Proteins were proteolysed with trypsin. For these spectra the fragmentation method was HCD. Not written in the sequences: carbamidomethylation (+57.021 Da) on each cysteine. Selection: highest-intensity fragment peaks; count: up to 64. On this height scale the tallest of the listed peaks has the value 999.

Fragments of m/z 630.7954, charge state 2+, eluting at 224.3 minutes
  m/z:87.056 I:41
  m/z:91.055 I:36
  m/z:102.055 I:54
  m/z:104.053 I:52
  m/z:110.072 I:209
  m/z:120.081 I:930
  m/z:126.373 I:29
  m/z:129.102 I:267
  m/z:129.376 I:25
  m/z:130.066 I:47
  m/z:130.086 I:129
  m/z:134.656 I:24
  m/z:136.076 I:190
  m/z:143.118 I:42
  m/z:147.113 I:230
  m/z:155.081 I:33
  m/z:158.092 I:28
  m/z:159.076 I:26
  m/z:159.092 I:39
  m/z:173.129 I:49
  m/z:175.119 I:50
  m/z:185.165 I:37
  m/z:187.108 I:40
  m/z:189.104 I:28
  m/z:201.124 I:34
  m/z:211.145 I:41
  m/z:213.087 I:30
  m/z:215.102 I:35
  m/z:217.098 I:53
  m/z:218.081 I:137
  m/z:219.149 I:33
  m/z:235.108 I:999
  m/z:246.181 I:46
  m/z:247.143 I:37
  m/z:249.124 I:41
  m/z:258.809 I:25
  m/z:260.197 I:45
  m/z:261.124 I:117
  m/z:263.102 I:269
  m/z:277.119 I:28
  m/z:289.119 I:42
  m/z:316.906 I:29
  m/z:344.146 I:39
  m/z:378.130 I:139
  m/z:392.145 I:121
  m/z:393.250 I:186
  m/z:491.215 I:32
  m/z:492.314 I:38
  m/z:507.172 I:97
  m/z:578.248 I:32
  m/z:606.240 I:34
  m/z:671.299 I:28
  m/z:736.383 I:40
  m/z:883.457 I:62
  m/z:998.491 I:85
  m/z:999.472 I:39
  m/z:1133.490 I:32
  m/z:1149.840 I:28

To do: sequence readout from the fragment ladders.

The precursor at m/z 630.7954, charge 2+, has a neutral mass of 1259.576 Da.

From the C-terminus, the y series, with water plus one proton (19.018) as its origin:
y1 147.113: +128.095 = K
y2 246.181: +99.068 = V
y3 393.250: +147.069 = F
y4 492.314: +99.064 = V
y6 736.383: +244.069 = a gap consistent with D + E, or M(+15.99) + P
y7 883.457: +147.074 = F
y8 998.491: +115.034 = D
Remainder from the last y ion to MH+: 262.09 = a gap consistent with D + F, or M + M

b ladder as read from the N-terminus, with a proton (1.007) as the base:
b2 263.102: +262.095 = a gap consistent with D + F, or M + M
b3 378.130: +115.028 = D

So far the sequence reads [gap 262.095]DF[gap 244.069]VFVK, with masses in place of the unread parts.

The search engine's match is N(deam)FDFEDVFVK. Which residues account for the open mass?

The gap of 262.095 is N(deam)F, calculated 262.095.
The gap of 244.069 is ED, calculated 244.070.
Total: 1259.571 Da calculated, 1259.576 Da from the precursor.

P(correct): 99%
Ion assignments: 147.11 (y1), 246.18 (y2), 393.25 (y3), 492.31 (y4), 736.38 (y6), 883.46 (y7), 998.49 (y8), 263.10 (b2), 378.13 (b3), 129.10 (y1-H2O), 130.09 (y1-NH3), 235.11 (a2), 187.11 (internal DV-CO), 215.10 (internal DV), 219.15 (internal VF-CO), 247.14 (internal VF), 249.12 (internal FE-CO), 277.12 (internal FE), 344.15 (internal EDV), 392.15 (internal DFE), 491.22 (internal FEDV), 507.17 (internal DFED), 102.06 (immonium E), 120.08 (immonium F)